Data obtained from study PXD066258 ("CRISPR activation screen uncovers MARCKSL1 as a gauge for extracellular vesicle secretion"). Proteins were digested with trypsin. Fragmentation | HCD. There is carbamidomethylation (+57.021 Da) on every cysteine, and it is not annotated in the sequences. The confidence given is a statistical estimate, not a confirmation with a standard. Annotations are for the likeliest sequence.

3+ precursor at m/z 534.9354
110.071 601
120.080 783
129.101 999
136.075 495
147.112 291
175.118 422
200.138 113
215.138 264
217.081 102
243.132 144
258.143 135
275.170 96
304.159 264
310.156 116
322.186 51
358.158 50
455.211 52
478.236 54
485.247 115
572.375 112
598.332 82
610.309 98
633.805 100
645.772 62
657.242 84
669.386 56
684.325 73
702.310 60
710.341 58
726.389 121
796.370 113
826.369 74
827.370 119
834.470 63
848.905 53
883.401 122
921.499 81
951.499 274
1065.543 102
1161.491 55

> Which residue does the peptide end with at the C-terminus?
R (arginine).

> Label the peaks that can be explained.
175.118 = y1; 322.186 = y2; 485.247 = y3; 598.332 = y4; 726.389 = y5; 951.499 = y7; 1065.543 = y8; 243.132 = b2; 215.138 = a2; 217.081 = internal ES; 110.071 = immonium H; 120.080 = immonium F; 136.075 = immonium Y

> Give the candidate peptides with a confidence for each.
LESAHNPQQIYFR
Posterior probability: 99%